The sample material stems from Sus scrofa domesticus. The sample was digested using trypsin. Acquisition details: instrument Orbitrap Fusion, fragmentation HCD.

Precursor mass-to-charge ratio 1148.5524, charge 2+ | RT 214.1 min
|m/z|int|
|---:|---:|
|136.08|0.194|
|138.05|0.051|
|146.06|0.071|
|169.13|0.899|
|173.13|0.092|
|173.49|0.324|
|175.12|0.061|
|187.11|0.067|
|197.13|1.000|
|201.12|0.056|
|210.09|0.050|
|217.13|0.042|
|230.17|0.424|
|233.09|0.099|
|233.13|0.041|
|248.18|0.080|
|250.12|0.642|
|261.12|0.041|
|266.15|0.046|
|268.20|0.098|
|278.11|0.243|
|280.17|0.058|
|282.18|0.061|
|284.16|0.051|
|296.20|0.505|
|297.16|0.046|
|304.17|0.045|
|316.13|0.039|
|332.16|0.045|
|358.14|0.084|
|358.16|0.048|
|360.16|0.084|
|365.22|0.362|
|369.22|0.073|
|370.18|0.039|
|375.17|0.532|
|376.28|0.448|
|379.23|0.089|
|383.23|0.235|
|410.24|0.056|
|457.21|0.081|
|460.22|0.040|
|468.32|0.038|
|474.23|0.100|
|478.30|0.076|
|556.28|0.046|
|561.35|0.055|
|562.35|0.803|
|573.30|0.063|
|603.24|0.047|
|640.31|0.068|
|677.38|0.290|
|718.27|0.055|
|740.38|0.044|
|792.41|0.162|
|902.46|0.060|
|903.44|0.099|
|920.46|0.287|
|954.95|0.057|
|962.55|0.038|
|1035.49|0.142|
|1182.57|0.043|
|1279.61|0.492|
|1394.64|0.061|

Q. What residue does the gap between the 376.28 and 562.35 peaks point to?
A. The difference is 186.07, which corresponds to tryptophan (W), residue mass 186.08.

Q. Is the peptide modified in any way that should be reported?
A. Modified: yes (a TMT 6/10/11-plex tag on K17).

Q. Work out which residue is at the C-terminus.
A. Lysine, i.e. K.

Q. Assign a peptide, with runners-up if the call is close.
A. NYPVVSIEDPFDQDDWK(tmt)
Estimated confidence: 99%

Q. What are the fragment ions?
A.
y1 376.28
y2 562.35
y3 677.38
y4 792.41
y5 920.46
y6 1035.49
y7 1182.57
y8 1279.61
y8 2+ 640.31
y9 1394.64
b2 278.11
b3 375.17
b4 474.23
b5 573.30
b8 902.46
y5-NH3 903.44
b3-NH3 358.14
b4-NH3 457.21
b5-NH3 556.28
a2 250.12
internal-PV-CO 169.13
internal-SI-CO 173.13
internal-VS 187.11
internal-PV 197.13
internal-SI 201.12
internal-YP-CO 233.13
internal-YP 261.12
internal-PVV 296.20
internal-IED 358.16
internal-DPF 360.16
internal-PVVS 383.23
internal-PFDQD 603.24
internal-PFDQDD 718.27
imm. Y 136.08
intact tag 230.17

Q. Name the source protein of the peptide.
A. Beta-enolase (ENO3, Q1KYT0), residues 286 to 302 (not unique: other genes encoding it, 5).

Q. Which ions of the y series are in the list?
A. y1, y2, y3, y4, y5, y6, y7, y8 and y9.

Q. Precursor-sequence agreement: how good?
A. m/z (calc) = 1148.5522; error = +0.2 ppm.